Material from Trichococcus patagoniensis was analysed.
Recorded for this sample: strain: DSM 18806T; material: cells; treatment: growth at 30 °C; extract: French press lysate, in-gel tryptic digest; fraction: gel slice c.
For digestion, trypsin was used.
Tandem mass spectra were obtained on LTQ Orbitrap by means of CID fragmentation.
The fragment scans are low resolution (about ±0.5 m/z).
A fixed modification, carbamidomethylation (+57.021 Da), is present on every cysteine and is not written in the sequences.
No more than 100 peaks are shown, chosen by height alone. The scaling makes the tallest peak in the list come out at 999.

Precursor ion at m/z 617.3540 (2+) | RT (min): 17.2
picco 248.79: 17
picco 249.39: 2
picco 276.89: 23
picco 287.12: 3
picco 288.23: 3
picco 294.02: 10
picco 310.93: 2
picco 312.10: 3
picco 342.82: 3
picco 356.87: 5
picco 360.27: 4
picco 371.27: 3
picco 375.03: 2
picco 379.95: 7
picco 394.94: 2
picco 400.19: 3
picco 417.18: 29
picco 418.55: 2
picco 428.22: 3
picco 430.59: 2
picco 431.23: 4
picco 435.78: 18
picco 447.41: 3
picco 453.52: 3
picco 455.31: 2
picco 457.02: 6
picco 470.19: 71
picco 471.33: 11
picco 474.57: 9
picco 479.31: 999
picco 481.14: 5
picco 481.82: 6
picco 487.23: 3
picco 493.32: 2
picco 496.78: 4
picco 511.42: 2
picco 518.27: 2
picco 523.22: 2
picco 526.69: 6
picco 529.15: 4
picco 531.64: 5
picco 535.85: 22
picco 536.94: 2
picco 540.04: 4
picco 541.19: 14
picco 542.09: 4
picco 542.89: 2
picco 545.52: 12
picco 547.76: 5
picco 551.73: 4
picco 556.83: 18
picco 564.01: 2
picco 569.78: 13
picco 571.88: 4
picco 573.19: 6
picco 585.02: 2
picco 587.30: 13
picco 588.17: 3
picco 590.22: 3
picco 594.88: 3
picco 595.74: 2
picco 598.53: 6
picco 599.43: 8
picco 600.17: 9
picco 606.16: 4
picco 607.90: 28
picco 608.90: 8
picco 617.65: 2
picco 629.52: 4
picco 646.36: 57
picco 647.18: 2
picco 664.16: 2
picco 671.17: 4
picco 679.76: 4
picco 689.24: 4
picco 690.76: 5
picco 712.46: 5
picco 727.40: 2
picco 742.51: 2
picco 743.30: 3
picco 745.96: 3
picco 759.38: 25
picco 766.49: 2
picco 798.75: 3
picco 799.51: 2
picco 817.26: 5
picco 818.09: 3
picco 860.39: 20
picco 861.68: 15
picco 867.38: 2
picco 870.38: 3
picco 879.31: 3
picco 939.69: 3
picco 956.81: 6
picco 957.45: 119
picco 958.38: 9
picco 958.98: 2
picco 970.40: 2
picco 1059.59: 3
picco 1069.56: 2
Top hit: YIPTITKGNAR
Chance of being right: 99%
PTMs: none
Mass error: +4.6 ppm
From protein: Purine operon repressor PurR (C8U37_10353, A0A2T5IPD0)
Protein positions: 71-81
Species: Trichococcus patagoniensis
Precursor neutral mass: 1232.693 Da
Order not shown by the fragments: P3-T4, T6-K7, G8-R11
Identified fragments: 417.18 y4 | 470.19 y9-H2O 2+ | 479.31 y9 2+ | 535.85 y10 2+ | 646.36 y6 | 647.18 y6 13C | 759.38 y7 | 957.45 y9 | 958.38 y9 13C